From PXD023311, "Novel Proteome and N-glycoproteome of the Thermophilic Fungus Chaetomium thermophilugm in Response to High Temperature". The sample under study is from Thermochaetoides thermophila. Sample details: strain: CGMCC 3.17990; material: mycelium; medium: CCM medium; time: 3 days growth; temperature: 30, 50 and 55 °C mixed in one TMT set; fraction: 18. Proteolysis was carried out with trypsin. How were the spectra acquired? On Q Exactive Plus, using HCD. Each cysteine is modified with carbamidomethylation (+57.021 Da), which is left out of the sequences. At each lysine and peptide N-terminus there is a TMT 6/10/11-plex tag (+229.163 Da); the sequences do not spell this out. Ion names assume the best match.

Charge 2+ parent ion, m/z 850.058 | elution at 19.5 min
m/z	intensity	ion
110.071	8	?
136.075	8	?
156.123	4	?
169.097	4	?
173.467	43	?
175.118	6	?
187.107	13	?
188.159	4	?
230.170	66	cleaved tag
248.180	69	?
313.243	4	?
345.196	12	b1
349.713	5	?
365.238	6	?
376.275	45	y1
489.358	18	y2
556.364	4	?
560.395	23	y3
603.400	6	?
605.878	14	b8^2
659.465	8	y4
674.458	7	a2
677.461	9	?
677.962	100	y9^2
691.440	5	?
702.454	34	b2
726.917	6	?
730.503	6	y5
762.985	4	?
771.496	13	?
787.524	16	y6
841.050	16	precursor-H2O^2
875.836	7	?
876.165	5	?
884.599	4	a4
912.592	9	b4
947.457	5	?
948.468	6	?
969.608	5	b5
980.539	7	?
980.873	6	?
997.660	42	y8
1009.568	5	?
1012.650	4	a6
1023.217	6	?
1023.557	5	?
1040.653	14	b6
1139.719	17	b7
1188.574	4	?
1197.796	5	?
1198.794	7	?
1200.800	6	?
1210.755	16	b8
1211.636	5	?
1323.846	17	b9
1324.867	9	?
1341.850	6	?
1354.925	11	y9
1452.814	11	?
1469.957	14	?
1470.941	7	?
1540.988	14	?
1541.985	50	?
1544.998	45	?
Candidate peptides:
1. DKPLGAVALK	99%
Modified residues: only the fixed ones
Theoretical neutral mass: 1698.1012 Da
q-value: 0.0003
Protein: Maltose/maltodextrin-binding periplasmic protein (malE, P0AEX9)
Location: 322-331